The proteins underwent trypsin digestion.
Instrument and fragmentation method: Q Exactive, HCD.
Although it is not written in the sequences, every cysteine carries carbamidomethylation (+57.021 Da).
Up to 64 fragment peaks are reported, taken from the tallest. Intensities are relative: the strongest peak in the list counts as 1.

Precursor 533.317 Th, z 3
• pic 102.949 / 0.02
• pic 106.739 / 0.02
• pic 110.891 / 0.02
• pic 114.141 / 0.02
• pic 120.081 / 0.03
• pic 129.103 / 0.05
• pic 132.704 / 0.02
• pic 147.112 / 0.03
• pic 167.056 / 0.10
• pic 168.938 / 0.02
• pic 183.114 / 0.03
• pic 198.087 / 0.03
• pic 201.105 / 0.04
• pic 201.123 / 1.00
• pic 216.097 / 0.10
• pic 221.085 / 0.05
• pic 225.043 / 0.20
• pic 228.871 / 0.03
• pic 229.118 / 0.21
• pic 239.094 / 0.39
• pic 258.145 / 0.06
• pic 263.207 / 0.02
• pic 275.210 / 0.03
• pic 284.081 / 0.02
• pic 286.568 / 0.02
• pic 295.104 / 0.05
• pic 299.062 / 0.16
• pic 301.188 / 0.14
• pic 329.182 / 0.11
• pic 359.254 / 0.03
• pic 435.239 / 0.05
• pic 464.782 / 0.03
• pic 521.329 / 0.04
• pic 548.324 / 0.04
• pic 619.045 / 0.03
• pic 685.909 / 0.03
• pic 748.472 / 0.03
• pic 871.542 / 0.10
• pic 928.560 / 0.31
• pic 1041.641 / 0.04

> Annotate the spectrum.
147.11 [y(1)], 275.21 [y(2)], 435.24 [y(3)], 548.32 [y(4)], 871.54 [y(7)], 928.56 [y(8)], 464.78 [y(8)++], 1041.64 [y(9)], 521.33 [y(9)++], 229.12 [b(2)], 129.10 [y(1)-H2O], 201.12 [a(2)], 198.09 [internal ASG-H2O], 216.10 [internal ASG], 258.15 [internal SGL], 329.18 [internal IASG]

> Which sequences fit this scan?
1. DIASGLIGPLILCKK (99%)

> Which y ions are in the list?
y1, y2, y3, y4, y7, y8 and y9.

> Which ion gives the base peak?
You are looking at a(2) at m/z 201.123, which corresponds to the first 2 residues (DI), charge 1+, minus CO.

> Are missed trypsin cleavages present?
1; cleavage was missed after K14.

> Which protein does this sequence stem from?
Ceruloplasmin (Cp, Q61147), residues 187 to 201.